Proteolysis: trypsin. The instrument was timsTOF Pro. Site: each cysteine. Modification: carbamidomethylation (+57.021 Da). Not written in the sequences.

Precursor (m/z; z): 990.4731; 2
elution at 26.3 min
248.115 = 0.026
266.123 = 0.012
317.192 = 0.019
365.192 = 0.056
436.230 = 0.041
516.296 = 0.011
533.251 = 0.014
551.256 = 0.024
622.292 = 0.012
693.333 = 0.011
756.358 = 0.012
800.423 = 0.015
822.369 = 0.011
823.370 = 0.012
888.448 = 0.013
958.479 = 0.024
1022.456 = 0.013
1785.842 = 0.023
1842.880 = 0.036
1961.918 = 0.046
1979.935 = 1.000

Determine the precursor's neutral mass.
Evaluating 2 × (m/z − 1.00728) gives 1978.932 Da.

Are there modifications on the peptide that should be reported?
No modification to report.

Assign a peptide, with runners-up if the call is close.
HGAVADAAEAEASFHAQAAR (0.99)

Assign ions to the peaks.
- 248.115: b3-H2O
- 266.123: b3
- 317.192: y3
- 365.192: b4
- 436.230: b5
- 516.296: y5
- 533.251: b6-H2O
- 551.256: b6
- 622.292: b7
- 693.333: b8
- 800.423: y7
- 822.369: b9
- 823.370: b17-H2O++
- 958.479: y9
- 1022.456: b11
- 1785.842: y18
- 1842.880: y19
- 1979.935: precursor

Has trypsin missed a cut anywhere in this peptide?
No missed cleavages.

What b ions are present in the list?
b3, b4, b5, b6, b7, b8, b9 and b11.

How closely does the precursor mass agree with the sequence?
Calculated m/z 990.4696 implies an error of +3.6 ppm.

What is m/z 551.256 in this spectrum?
m/z 551.256 is assigned as b6, that is, the first 6 residues (HGAVAD), charge 1+.